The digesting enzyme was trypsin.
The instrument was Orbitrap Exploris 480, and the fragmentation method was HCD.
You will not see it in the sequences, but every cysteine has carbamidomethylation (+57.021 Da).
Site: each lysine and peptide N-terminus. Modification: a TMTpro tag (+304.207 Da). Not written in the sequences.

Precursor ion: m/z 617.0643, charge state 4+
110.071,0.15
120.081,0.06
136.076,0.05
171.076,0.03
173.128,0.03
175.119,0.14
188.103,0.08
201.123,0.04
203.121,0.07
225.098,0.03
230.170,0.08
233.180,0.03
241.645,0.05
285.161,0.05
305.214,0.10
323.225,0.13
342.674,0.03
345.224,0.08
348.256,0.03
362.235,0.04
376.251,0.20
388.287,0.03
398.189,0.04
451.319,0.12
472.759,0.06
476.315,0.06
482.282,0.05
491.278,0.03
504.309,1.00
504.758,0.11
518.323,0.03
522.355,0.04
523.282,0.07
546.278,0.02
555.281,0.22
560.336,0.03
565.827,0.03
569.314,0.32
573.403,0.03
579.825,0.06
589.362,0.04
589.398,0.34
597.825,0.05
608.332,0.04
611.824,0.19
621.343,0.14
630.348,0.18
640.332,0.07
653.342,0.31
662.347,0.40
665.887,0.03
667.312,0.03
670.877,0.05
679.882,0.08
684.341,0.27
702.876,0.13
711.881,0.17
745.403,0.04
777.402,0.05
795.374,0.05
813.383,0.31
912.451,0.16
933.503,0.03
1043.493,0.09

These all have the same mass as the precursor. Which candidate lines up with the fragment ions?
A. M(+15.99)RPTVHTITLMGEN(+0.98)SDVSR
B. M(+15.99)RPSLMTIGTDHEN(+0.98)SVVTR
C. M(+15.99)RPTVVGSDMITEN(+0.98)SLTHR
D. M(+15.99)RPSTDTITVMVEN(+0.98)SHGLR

D - M(+15.99)RPSTDTITVMVEN(+0.98)SHGLR. Series b and y, matched ions: 1 for A, 2 for B, 1 for C and 17 for D.

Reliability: very likely
Other possibilities: MRP(+15.99)STDTITVMVEN(+0.98)SHGLR [long shot]
Ions assigned (top candidate):
* 110.071 = immonium H
* 173.128 = internal-TV-CO
* 175.119 = y1
* 201.123 = internal-TV
* 225.098 = internal-SH
* 241.645 = y4²⁺
* 285.161 = y5²⁺
* 305.214 = whole tag
* 342.674 = y6²⁺
* 345.224 = y3
* 398.189 = y7-H2O²⁺
* 482.282 = y4
* 504.758 = b6²⁺
* 546.278 = b7-H2O²⁺
* 555.281 = b7²⁺
* 569.314 = y5
* 611.824 = b8²⁺
* 653.342 = b9-H2O²⁺
* 662.347 = b9²⁺
* 667.312 = y6-NH3
* 684.341 = y6
* 702.876 = b10-H2O²⁺
* 711.881 = b10²⁺
* 777.402 = b11²⁺
* 795.374 = y7-H2O
* 813.383 = y7
* 912.451 = y8
* 1043.493 = y9